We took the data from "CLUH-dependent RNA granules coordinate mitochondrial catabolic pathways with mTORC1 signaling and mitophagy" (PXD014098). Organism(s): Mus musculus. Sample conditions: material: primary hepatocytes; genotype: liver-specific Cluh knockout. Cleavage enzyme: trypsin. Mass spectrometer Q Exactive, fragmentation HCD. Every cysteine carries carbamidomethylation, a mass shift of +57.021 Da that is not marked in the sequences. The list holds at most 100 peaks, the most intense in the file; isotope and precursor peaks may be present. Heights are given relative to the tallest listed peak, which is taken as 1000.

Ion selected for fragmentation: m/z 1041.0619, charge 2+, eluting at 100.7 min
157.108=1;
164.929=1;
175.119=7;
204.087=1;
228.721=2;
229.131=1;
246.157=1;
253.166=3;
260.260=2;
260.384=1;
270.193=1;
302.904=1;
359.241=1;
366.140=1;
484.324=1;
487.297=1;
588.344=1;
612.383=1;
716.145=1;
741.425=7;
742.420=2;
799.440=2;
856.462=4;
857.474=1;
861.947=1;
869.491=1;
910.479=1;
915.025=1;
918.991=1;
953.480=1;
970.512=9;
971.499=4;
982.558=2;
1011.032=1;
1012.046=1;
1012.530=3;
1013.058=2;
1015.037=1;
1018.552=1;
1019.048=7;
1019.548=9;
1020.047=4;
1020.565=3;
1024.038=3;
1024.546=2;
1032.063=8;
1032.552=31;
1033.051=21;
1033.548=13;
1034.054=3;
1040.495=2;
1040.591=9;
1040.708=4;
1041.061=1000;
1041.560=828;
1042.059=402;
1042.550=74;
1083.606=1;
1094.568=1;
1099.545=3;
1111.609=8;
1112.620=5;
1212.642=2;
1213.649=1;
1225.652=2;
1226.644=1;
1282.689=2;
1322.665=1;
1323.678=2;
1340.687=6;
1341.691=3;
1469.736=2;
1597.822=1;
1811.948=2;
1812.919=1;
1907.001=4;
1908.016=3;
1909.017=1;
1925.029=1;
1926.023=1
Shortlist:
1) IRTLQEQLENGPNTQLAR - 0.99
Modifications: none
Formula: C87H149N29O30
Calculated mass: 2080.1025 Da
Intensity explained: 94%
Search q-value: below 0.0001
Source protein: Ribosome-binding protein 1 (Rrbp1, Q99PL5)
Position in protein: 983-1000
Measured neutral mass: 2080.109 Da
Interpreted peaks: 1041.061 precursor(2+), 1041.560 precursor(2+) 13C, 1042.059 precursor(2+) 13C2, 1032.552 precursor-17(2+), 1033.051 precursor-17(2+) 13C, 1033.548 precursor-17(2+) 13C2, 970.512 y9, 1032.063 precursor-18(2+), 1111.609 b9, 175.119 y1, 741.425 b6, 1340.687 y12, 1112.620 b9 13C, 1907.001 b17, 856.462 y8, 253.166 b2-17, 1908.016 b17 13C, 1034.054 precursor-17(2+) 13C3, 1099.545 y10, 1341.691 y12 13C, 1225.652 b10, 1282.689 b11, 1212.642 y11, 982.558 b8, 799.440 y7, 1811.948 y16, 1469.736 y13, 1323.678 y12-17, 270.193 b2, 953.480 y9-17, 246.157 y2, 861.947 b15(2+), 869.491 b7, 1597.822 y14, 487.297 y4, 1909.017 b17 13C2, 588.344 y5, 1094.568 b9-17, 1322.665 y12-18, 612.383 b5, 1213.649 y11 13C, 484.324 b4, 359.241 y3, 229.131 y2-17, 157.108 y1-18